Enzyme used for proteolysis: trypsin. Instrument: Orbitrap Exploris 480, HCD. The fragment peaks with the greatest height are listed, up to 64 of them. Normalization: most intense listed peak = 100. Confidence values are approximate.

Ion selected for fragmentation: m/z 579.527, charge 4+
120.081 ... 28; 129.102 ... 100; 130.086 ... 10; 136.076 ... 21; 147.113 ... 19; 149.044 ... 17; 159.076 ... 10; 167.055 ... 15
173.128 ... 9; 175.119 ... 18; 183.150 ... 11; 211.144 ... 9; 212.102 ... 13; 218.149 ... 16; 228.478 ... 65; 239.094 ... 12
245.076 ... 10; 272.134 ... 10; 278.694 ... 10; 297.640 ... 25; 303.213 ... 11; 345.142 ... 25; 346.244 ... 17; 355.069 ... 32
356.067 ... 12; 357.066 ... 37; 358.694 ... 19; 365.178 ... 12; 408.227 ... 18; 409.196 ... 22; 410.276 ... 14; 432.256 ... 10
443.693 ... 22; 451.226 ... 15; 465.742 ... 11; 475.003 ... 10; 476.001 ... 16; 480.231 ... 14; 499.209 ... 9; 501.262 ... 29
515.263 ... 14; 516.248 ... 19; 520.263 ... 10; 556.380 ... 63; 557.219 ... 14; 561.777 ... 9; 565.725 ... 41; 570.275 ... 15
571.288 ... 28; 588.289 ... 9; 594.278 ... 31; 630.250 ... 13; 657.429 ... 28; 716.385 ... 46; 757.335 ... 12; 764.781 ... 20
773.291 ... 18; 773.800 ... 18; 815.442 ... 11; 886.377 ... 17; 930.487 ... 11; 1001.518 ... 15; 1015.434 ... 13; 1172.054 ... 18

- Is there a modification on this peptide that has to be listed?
  No, none to report.

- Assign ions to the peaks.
  129.102: y1-H2O | 130.086: y1-NH3 | 136.076: immonium Y | 147.113: y1 | 218.149: y2 | 272.134: b2 | 278.694: y5++ | 297.640: b5++ | 346.244: y3 | 409.196: b3 | 410.276: internal PIKA | 443.693: b7++ | 480.231: b4 | 499.209: b8-H2O++ | 520.263: y14+++ | 556.380: y5 | 557.219: b9-NH3++ | 565.725: b9++ | 594.278: b5 | 630.250: b10++ | 657.429: y6 | 757.335: b6 | 764.781: b13-NH3++ | 773.291: b13++ | 886.377: b7 | 1015.434: b8

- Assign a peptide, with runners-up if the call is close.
  RDHANYEEDENGDITPIKAK (confidence 0.99)